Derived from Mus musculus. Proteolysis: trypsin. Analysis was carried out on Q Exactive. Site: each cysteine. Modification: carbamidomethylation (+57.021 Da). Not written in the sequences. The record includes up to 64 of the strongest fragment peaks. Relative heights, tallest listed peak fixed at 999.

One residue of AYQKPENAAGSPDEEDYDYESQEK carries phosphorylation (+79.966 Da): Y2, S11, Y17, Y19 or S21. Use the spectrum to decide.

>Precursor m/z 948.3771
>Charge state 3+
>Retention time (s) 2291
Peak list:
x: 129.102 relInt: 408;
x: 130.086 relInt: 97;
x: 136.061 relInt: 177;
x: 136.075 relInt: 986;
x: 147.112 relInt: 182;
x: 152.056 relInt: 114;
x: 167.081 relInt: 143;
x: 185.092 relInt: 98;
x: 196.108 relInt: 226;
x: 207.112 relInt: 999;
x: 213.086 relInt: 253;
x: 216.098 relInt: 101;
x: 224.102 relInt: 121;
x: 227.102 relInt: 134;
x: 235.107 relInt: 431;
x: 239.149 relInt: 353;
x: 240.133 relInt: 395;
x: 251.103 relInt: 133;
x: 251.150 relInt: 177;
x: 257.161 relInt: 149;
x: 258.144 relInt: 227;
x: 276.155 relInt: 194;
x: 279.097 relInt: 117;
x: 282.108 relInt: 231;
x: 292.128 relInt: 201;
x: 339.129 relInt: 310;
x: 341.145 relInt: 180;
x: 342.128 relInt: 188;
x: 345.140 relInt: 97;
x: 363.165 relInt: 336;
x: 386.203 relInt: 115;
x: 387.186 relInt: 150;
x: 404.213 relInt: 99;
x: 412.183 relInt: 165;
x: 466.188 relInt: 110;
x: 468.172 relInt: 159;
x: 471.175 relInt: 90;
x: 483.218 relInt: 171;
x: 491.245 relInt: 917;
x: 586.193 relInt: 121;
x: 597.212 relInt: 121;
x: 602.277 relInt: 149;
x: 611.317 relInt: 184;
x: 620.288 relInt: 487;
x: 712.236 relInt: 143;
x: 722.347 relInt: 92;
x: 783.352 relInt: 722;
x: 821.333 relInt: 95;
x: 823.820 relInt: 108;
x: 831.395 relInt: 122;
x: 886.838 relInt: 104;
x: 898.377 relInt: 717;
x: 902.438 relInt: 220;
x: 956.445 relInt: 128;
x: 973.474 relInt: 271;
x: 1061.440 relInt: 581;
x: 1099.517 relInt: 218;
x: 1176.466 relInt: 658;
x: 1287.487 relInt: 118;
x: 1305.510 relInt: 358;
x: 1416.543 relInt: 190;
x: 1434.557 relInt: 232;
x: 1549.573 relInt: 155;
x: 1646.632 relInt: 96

S11 accounts for y8 at 1061.440, y9 at 1176.466 and y10 at 1305.510, which Y17 cannot do. Localization to S11 is in line with y6 at 783.352, y7 at 898.377 and y9 at 1176.466; localization to Y19 is not. Putting the modification on S11 matches b2 at 235.107, b3 at 363.165 and b9 at 973.474; putting it on Y2 does not. The location is S11: AYQKPENAAGS(ph)PDEEDYDYESQEK.

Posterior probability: 99%
Marked peaks:
ion	m/z
y1	147.112
y2	276.155
y3	404.213
y4	491.245
y5	620.288
y6	783.352
y7	898.377
y8	1061.440
y9	1176.466
y10	1305.510
y11	1434.557
y12	1549.573
y13	1646.632
y13(2+)	823.820
b2	235.107
b3	363.165
b7	831.395
b8	902.438
b9	973.474
y1-18	129.102
y1-17	130.086
y2-18	258.144
y3-18	386.203
y3-17	387.186
y5-18	602.277
y10-18	1287.487
y11-18	1416.543
y15-98(2+)	886.838
b9-17	956.445
b11-98	1099.517
a2	207.112
PD-28 internal	185.092
PD internal	213.086
SQ internal	216.098
PE internal	227.102
DY-28 internal	251.103
QK internal	257.161
DY internal	279.097
YQ internal	292.128
PEN internal	341.145
PDE internal	342.128
ESQ internal	345.140
PENA internal	412.183
PENAA internal	483.218
immonium Y	136.075